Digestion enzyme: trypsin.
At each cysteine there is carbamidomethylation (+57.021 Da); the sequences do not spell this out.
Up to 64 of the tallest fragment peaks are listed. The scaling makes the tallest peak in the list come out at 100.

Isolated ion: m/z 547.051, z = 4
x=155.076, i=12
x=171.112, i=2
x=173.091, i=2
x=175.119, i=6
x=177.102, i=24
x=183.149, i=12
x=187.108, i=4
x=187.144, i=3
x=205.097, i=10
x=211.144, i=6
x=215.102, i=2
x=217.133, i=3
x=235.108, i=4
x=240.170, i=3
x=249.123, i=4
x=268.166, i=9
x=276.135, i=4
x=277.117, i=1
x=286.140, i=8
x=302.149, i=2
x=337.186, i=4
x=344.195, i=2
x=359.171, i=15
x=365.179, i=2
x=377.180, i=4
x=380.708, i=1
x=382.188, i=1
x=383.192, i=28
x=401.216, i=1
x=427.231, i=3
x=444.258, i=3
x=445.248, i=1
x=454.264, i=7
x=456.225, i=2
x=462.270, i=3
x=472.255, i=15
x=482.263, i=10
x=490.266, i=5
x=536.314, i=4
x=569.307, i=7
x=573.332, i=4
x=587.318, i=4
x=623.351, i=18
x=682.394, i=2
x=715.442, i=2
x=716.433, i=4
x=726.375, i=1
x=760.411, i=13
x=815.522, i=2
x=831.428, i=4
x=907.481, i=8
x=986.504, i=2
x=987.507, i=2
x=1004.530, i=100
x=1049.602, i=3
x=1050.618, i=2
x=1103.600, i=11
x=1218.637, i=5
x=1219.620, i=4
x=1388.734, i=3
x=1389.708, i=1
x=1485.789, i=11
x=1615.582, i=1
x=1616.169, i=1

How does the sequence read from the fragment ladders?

The precursor ion at m/z 547.051 carries charge 4+, so its neutral mass is 2184.175 Da.

Reading the y ions from the C-terminus, with water plus a proton (19.018) as the start:
y1 175.119: +156.101 = R
y? 536.314: +361.195 = a gap of unknown composition
y? 623.351: +87.037 = S
y? 760.411: +137.060 = H
y? 907.481: +147.070 = F
y? 1004.530: +97.049 = P
y? 1103.600: +99.070 = V
y? 1218.637: +115.037 = D
y? 1388.734: +170.097 = a gap that could be A + V, or G + L/I
y? 1485.789: +97.055 = P
Subtract the last y ion from the whole peptide (MH+): 699.39 = a gap of unknown composition

The b ions, taken from the N-terminus, build up from a proton (1.007):
b2 205.097: +204.090 = a gap that could be F + G
b3 276.135: +71.038 = A
b4 377.180: +101.045 = T
b5 490.266: +113.086 = L/I
b6 587.318: +97.052 = P

Between the cleavages of b 587.318 and y 1485.789, by the precursor mass: 113.08 = L/I

These singly charged ions give only part of the sequence: <gap 204.090>ATLPLP<gap 170.097>DVPFHS<gap 361.195>R. Leu and Ile weigh the same, so both are written L.

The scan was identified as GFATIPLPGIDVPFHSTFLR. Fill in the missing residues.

GF accounts for the 204.090 gap (calc. 204.090).
GI accounts for the 170.097 gap (calc. 170.106).
TFL accounts for the 361.195 gap (calc. 361.200).
Calculated mass 2184.173 Da; observed 2184.175 Da.

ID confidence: confident
Ion assignments: 171.112 [int. GI], 173.091 [int. AT], 175.119 [y1], 177.102 [a2], 183.149 [int. IP-CO], 187.108 [int. DV-CO], 205.097 [b2], 211.144 [int. IP], 215.102 [int. DV], 249.123 [int. TF], 268.166 [int. LPG], 276.135 [b3], 286.140 [int. GID], 344.195 [int. VPF], 359.171 [b4-H2O], 377.180 [b4], 380.708 [y6²⁺], 382.188 [int. PFH], 383.192 [int. PGID], 462.270 [a5], 472.255 [b5-H2O], 482.263 [int. PGIDV], 490.266 [b5], 536.314 [y4], 569.307 [b6-H2O], 587.318 [b6], 623.351 [y5], 682.394 [b7-H2O], 760.411 [y6], 907.481 [y7], 987.507 [y8-NH3], 1004.530 [y8], 1103.600 [y9], 1218.637 [y10], 1388.734 [y12], 1485.789 [y13]